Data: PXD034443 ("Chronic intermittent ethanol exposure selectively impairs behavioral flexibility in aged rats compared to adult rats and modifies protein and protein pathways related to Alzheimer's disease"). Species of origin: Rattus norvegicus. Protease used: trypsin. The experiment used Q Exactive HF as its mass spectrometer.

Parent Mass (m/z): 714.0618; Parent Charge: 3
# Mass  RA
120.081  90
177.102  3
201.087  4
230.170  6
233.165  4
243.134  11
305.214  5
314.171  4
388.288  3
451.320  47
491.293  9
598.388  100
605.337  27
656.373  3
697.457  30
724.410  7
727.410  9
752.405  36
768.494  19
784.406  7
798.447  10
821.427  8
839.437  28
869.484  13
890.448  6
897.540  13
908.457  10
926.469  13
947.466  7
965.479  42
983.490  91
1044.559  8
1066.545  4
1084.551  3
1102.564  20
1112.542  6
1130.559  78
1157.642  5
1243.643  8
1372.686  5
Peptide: (tmtpro)-WNFSSGFIEAVFK(tmtpro) (confidence 99%)
Chemical formula: C91[13C]14H152N18[15N]4O25; Monoisotopic mass: 2139.1650 Da; Mass error: -0.7 ppm; Cleavages seen: 12 of 12; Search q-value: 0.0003; Protein match: NACHT and WD repeat domain containing 2 (Nwd2, A0A0G2JZT1); Residues: 1355-1367; Taxon: Rattus norvegicus; Observed mass: 2139.164 Da; Order not shown by the fragments: none
Annotation: y2 598.388, b6 983.490, imm(F) 120.081, b7 1130.559, y1 451.320, b6-18 965.479, b3 752.405, y3 697.457, b4 839.437, b2 605.337, a7 1102.564, y4 768.494, y5 897.540, b5 926.469, internal IE 243.134, b5-18 908.457, b1 491.293, b4-18 821.427, b8 1243.643, a3 724.410, b7-18 1112.542, intact tag 305.214, b9 1372.686, internal EA 201.087, internal IEA 314.171